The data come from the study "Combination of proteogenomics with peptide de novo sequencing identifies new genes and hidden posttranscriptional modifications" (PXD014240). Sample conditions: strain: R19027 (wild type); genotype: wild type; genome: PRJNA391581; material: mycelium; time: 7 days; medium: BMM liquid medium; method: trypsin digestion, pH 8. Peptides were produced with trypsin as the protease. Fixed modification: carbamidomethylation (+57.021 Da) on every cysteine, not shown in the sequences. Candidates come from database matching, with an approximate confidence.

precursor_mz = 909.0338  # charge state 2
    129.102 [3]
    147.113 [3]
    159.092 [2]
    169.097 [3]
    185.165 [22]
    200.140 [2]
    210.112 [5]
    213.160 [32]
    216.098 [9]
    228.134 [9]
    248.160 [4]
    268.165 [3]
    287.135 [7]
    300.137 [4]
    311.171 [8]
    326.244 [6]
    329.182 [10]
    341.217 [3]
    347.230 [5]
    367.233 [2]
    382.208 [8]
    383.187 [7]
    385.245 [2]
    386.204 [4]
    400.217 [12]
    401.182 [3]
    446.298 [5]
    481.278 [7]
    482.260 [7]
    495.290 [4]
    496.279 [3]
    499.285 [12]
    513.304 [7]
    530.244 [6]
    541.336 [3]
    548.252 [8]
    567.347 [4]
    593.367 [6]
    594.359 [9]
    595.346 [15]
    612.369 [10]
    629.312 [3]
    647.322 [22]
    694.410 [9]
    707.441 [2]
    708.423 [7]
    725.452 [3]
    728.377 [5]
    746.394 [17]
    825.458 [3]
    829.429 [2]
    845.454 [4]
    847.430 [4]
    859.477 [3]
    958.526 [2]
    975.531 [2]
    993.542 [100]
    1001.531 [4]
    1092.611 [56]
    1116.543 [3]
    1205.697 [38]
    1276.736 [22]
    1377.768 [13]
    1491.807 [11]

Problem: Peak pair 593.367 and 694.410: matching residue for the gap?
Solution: The distance between the peaks is 101.043, which fits the residue mass of threonine (T), 101.048.

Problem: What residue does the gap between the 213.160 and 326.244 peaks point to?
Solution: Gap: 113.084 | Match: leucine or isoleucine (L/I) | Residue mass: 113.084

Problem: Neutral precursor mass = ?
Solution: Mass (neutral) 1816.053 Da, computed as (m/z − 1.00728) × 2.

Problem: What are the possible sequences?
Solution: VILNTAIVPAMTFVVTK
Confidence: very high
Lower-ranked matches: none close

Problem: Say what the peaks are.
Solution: [(147.113, "y1+"), (248.160, "y2+"), (347.230, "y3+"), (446.298, "y4+"), (593.367, "y5+"), (694.410, "y6+"), (825.458, "y7+"), (993.542, "y9+"), (1092.611, "y10+"), (1205.697, "y11+"), (1276.736, "y12+"), (1377.768, "y13+"), (1491.807, "y14+"), (213.160, "b2+"), (326.244, "b3+"), (541.336, "b5+"), (612.369, "b6+"), (725.452, "b7+"), (129.102, "y1-H2O+"), (975.531, "y9-H2O+"), (594.359, "b6-H2O+"), (595.346, "b6-NH3+"), (707.441, "b7-H2O+"), (708.423, "b7-NH3+"), (185.165, "a2+"), (169.097, "internal PA"), (200.140, "internal LN-CO"), (216.098, "internal NT"), (228.134, "internal LN"), (268.165, "internal VPA"), (287.135, "internal NTA"), (300.137, "internal PAM"), (311.171, "internal LNT-H2O"), (329.182, "internal LNT"), (341.217, "internal ILN"), (385.245, "internal TAIV"), (400.217, "internal LNTA"), (401.182, "internal PAMT"), (548.252, "internal PAMTF"), (647.322, "internal PAMTFV")]